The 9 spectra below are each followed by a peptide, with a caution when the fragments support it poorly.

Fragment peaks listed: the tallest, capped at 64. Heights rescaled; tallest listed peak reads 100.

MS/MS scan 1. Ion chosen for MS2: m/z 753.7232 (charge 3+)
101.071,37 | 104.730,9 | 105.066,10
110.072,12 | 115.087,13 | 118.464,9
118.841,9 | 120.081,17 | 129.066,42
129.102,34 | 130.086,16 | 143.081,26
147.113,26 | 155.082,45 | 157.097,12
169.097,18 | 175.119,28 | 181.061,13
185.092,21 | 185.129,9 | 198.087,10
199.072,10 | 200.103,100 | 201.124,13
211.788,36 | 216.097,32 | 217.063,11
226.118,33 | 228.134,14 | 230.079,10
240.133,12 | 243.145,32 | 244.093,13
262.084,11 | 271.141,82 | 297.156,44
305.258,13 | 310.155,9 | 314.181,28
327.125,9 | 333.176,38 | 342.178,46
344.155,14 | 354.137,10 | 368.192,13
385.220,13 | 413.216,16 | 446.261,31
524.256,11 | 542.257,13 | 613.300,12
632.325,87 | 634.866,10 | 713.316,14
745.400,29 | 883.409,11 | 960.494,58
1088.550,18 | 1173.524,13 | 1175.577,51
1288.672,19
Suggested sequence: no reliable match

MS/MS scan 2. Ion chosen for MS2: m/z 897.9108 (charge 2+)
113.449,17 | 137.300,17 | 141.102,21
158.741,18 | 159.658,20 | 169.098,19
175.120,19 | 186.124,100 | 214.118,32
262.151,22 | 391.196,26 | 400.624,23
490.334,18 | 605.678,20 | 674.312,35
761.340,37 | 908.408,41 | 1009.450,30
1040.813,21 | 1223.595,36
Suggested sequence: not identified

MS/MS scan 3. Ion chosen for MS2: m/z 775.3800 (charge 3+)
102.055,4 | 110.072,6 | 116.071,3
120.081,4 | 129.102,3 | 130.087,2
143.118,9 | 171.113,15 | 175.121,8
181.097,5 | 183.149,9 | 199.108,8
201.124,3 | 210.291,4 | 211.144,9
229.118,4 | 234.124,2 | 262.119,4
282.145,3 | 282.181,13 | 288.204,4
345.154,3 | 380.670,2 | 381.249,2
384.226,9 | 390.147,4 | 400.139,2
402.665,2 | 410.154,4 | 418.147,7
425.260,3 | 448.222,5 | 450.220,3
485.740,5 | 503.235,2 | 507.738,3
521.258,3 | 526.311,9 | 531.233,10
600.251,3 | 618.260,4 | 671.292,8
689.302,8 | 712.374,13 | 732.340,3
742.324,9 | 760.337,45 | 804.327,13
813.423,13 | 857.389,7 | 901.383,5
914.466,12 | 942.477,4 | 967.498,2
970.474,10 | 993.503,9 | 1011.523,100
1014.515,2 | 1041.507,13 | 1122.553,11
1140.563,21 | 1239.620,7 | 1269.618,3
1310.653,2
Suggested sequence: unidentified

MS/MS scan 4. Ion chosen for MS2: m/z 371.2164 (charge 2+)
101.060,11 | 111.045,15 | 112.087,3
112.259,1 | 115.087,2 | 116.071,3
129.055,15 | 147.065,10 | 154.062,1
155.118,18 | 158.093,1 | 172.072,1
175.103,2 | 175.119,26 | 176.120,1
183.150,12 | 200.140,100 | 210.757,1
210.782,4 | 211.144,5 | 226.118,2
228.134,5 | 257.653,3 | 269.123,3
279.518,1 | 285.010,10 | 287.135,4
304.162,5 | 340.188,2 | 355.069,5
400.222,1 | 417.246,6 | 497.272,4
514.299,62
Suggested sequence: GVAPLER [weak, 60%]; alternatively other [weak, 40%]
Ions assigned: 112.087 = immonium R-17; 158.093 = y1-17; 175.119 = y1; 183.150 = internal PL-28; 200.140 = a3; 211.144 = internal PL; 228.134 = b3; 257.653 = y4^2; 287.135 = y2-17; 304.162 = y2; 340.188 = internal PLE; 400.222 = y3-17; 417.246 = y3; 497.272 = y4-17; 514.299 = y4

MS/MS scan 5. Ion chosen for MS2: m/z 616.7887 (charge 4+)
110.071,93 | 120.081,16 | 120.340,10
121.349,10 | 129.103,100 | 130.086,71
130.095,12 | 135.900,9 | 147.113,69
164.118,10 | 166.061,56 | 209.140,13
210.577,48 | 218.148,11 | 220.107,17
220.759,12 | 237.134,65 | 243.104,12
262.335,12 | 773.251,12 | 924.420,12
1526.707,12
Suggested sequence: no reliable match

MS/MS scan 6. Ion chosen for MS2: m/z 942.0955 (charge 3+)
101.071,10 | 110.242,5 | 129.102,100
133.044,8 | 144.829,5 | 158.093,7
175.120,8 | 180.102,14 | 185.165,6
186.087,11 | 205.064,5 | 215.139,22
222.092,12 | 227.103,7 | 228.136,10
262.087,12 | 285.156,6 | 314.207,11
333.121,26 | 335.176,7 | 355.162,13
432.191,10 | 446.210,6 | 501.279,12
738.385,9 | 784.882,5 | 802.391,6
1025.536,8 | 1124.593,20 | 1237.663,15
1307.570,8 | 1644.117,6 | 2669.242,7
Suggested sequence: unknown

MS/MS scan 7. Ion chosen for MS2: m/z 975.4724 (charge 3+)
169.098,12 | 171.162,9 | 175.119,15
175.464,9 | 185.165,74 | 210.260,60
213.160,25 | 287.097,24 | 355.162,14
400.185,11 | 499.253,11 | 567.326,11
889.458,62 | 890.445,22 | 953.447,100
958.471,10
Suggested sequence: LVDNGIQGM[Oxidation]LGHFNSGTTIPASM[Oxidation]VYNR [weak, 60%]; alternatively other [weak, 40%]
Ions assigned: 169.098 = internal PA; 175.119 = y1; 185.165 = a2; 213.160 = b2; 287.097 = internal DNG; 400.185 = internal DNGI; 499.253 = b5; 889.458 = y8-64; 953.447 = y8

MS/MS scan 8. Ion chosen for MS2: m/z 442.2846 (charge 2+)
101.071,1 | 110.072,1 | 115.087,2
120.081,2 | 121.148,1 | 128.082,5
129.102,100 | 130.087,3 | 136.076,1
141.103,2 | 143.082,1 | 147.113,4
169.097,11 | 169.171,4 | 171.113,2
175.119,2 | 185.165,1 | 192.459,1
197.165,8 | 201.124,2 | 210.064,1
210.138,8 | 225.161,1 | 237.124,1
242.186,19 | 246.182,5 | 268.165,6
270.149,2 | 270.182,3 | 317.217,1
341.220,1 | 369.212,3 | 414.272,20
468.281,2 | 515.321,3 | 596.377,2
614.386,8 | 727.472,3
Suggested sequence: KDILPVAK [weak, 60%]; alternatively other [weak, 40%]
Ions assigned: 129.102 = y1-18; 130.087 = y1-17; 147.113 = y1; 201.124 = y2-17; 317.217 = y3; 414.272 = y4

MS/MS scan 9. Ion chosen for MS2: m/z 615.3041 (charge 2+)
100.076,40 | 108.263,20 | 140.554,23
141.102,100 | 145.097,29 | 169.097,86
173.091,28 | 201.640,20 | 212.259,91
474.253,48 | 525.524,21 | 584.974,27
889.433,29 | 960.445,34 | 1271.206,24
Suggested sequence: ATPAADTQPTEK [strong, 90%]
Ions assigned: 145.097 = a2; 173.091 = b2; 474.253 = y4; 889.433 = y8; 960.445 = y9

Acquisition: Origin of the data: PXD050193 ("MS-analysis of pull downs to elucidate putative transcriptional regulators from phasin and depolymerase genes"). This sample is of Cupriavidus necator H16 origin. Promoter pull-down assays with crude protein extracts of a Ralstonia eutropha (Cupriavidus necator) H16-derived PHA copolymer-producing strain were used to find putative transcriptional regulators of the phasin gene phaP1 and the depolymerase genes phaZ3 and phaZ5. Extracts came from the growth phase (24 h, basal PHA) and the PHA-accumulation phase (72 h) on canola oil. Digest: trypsin. The mass spectrometer used for acquisition was Q Exactive HF. Multiply charged fragments may be listed at their singly charged m/z, since the data were charge-deconvoluted.